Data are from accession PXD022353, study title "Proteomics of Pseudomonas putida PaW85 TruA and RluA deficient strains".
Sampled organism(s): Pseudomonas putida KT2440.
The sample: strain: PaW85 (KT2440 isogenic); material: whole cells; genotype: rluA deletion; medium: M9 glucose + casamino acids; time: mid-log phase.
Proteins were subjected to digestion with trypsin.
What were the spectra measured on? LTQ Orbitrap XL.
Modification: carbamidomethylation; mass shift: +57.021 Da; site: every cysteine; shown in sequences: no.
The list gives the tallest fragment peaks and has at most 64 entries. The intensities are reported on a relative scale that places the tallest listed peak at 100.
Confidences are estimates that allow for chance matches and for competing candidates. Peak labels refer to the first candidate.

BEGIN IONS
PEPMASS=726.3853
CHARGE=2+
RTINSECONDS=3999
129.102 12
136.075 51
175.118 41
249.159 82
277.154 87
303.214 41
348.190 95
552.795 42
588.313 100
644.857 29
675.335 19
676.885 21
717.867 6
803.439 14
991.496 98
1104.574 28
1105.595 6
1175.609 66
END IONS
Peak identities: y1 +R at 175.12 | y2 +K at 303.21 | y5 +NEE at 675.34 | y6 +K at 803.44 | y8 +GM at 991.50 | y9 +L at 1104.57 | y9^2 at 552.80 | y10 +A at 1175.61 | y10^2 at 588.31 | y11^2 +L at 644.86 | b2 +YL at 277.15 | b3 +A at 348.19 | a2 at 249.16 | parent-17^2 at 717.87 | imm Y at 136.08
Likeliest peptide: YLALGMKNEEKR
Confidence: 0.85
Close rivals: YIALGMKNEEKR [0.10]
I/L variants: identical fragment masses.
Mods: none | Elemental formula: C63H106N18O19S | Precursor mass error: -2.9 ppm | Explained intensity: 95% | Backbone bonds with an ion: 8 of 11 | Protein match: DUF1329 domain-containing protein (PP_0766, Q88PT2) | Observed mass: 1450.756 Da | Stretches of unproven order: G5-M6, N8-E10